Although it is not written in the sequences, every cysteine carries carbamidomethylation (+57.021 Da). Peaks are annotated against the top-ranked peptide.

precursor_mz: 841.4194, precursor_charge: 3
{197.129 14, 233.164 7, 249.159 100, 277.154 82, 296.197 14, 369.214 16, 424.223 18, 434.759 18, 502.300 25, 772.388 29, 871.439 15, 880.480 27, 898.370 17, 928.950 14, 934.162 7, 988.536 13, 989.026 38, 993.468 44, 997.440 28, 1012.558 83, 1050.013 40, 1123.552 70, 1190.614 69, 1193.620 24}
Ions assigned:
502.300: y(5)
1193.620: y(11)
871.439: y(16) 2+
928.950: y(17) 2+ +D
993.468: y(18) 2+ +E
1050.013: y(19) 2+ +L
1123.552: y(20) 2+ +F
277.154: b(2) +LY
424.223: b(3) +F
249.159: a(2)
Peptide call: LYFLEDGSEFKTFNTLDGQGIK (90%)
Molecular formula: C116H172N26O37 | Error: -0.5 ppm | Bonds covered: 7 of 21 | Organism: Pseudomonas putida | Stretches of unproven order: L1-Y2, G7-K11, T12-D17, G18-K22

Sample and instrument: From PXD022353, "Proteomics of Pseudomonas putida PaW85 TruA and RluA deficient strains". The sample under study is from Pseudomonas putida KT2440. Conditions of this sample: strain: PaW85 (KT2440 isogenic); material: whole cells; genotype: truA deletion; medium: M9 glucose + casamino acids; time: mid-log phase. The protein sample was treated with trypsin for digestion. Source instrument: LTQ Orbitrap XL.